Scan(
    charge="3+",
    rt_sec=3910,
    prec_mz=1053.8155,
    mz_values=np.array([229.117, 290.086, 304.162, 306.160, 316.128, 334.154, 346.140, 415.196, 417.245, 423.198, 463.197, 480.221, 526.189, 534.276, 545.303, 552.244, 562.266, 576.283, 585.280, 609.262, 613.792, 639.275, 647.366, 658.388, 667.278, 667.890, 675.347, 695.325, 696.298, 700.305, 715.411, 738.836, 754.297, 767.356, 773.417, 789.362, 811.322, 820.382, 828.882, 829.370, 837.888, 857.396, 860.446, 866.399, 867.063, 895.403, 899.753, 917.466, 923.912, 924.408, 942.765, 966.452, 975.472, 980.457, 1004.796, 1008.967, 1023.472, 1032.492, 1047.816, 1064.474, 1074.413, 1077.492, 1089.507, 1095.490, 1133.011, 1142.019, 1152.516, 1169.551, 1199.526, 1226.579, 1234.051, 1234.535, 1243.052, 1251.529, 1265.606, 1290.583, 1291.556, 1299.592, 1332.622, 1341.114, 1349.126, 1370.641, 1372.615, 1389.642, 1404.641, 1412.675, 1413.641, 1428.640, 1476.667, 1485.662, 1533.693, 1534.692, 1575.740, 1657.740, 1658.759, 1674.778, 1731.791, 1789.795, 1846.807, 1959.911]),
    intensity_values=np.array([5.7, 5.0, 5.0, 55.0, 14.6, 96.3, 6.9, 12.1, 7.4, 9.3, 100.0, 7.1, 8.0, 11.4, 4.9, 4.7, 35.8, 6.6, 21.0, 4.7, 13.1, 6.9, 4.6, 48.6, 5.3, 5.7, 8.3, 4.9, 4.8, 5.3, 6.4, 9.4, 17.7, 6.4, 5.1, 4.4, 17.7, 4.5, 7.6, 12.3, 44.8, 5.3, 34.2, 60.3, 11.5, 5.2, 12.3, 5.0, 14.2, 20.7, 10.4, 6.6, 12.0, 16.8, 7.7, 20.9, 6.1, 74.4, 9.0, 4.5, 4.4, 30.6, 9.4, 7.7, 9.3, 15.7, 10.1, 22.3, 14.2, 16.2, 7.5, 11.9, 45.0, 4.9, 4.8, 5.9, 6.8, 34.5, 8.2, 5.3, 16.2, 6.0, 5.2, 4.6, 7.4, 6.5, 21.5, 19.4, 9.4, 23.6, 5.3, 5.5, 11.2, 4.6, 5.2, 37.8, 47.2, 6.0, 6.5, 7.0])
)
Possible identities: {"FWEVISDEHGIDPTGSYH[+57.0215]GDSDLQLER": "45%", "FWEVISDEH[+57.0215]GIDPTGSYHGDSDLQLER": "20%"}
Positional isomers that this scan does not fully resolve.
Measured neutral mass: 3158.425 Da
Labelled peaks for the first candidate:
mz,ion
304.162,y2 +ER
417.245,y3 +L
545.303,y4 +Q
658.388,y5 +L
773.417,y6 +D
860.446,y7 +S
975.472,y8 +D
1032.492,y9 +G
1226.579,y10 +H[+57.0215]
613.792,y10++
1389.642,y11 +Y
695.325,y11++
1476.667,y12 +S
738.836,y12++
1533.693,y13 +G
767.356,y13++
1731.791,y15 +PT
866.399,y15++
1846.807,y16 +D
923.912,y16++
1959.911,y17 +I
980.457,y17++
1008.967,y18++ +G
1077.492,y19++ +H
1142.019,y20++ +E
1199.526,y21++ +D
1243.052,y22++ +S
1299.592,y23++ +I
1349.126,y24++ +V
899.753,y24+++
1413.641,y25++ +E
942.765,y25+++
1004.796,y26+++ +W
334.154,b2 +FW
463.197,b3 +E
562.266,b4 +V
675.347,b5 +I
1428.640,b12
1064.474,b18++
1251.529,b22++
1372.615,y11-NH3
857.396,y15-H2O++
1133.011,y20-H2O++
1234.051,y22-H2O++
1234.535,y22-NH3++
1290.583,y23-H2O++
1404.641,y25-H2O++
306.160,a2
1047.816,parent-H2O+++
229.117,internal EV
316.128,internal WE
415.196,internal WEV
423.198,internal HGID
700.305,internal PTGSYH[+57.0215]
924.408,y16++ 13C
1534.692,y13 13C

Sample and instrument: The sample was prepared from Mus musculus. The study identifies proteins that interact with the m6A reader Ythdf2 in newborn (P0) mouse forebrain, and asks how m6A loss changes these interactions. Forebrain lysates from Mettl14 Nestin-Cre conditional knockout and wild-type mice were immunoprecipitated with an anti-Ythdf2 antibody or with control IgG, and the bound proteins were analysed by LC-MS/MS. The sample: strain: C57BL/6; material: forebrain; time: postnatal day 0; genotype: wild type; treatment: Ythdf2 antibody pull-down; extract: co-immunoprecipitation, in-gel digest. Peptides were generated by digestion with trypsin. The mass spectrometer used was Q Exactive Plus, with HCD as the fragmentation method.